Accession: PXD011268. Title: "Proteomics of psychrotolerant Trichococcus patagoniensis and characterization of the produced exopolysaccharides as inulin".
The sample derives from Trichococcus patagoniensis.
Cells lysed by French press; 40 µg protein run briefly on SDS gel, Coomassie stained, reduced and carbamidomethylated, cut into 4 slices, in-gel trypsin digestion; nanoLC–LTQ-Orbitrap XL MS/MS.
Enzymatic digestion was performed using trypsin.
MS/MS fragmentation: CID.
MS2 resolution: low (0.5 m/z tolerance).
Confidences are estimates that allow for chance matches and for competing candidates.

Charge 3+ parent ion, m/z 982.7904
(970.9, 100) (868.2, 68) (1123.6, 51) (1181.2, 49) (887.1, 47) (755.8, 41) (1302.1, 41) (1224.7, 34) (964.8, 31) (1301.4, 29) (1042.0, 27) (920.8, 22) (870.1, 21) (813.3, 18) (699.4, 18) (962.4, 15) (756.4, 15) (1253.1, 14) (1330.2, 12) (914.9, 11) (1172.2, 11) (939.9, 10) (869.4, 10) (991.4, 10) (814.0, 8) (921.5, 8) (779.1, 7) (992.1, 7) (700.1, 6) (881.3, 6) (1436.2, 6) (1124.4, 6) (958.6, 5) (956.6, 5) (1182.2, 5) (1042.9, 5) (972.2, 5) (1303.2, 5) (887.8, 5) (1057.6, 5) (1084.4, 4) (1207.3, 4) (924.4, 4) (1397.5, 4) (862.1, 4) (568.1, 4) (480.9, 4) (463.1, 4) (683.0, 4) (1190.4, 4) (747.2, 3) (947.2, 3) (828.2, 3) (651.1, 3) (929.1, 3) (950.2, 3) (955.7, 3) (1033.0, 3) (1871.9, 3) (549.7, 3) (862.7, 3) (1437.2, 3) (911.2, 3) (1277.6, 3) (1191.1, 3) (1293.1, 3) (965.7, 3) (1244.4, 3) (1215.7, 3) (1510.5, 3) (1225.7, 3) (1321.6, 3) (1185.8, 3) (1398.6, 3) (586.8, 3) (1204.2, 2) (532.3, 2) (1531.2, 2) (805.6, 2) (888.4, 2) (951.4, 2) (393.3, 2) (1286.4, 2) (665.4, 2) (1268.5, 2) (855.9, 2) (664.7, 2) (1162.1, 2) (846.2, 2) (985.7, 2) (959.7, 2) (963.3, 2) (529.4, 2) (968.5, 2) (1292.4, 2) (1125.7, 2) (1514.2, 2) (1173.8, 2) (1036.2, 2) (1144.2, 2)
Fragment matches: {"393.3": "y(3)", "699.4": "y(11)++", "755.8": "y(12)++", "813.3": "y(13)++", "868.2": "y(22)+++", "870.1": "y(14)++", "887.1": "y(23)+++", "914.9": "y(24)-H2O+++", "920.8": "y(24)+++", "939.9": "y(25)+++", "991.4": "y(16)++", "1042.0": "y(17)++", "1057.6": "y(8)", "1123.6": "y(18)++", "1172.2": "y(19)-H2O++ or y(9)", "1181.2": "y(19)++", "1190.4": "b(12)-H2O", "1224.7": "y(20)++", "1253.1": "y(21)++", "1277.6": "b(23)++", "1302.1": "y(22)++", "1321.6": "b(13)", "1330.2": "y(23)++", "1397.5": "y(11)", "1398.6": "y(11) iso1", "1871.9": "b(18)-H2O"}
Plausible peptides:
* EGTGPGSDYTGWIDLPKDYDKEEFAR (0.99)
Molecular formula: C131H188N32O46
Calculated mass: 2945.3355 Da
Share of listed intensity explained: 55%
Bond coverage: 16 of 25
Measured neutral mass: 2945.349 Da
Order taken from the database: G11-W12, P16-D18, Y19-E23, F24-R26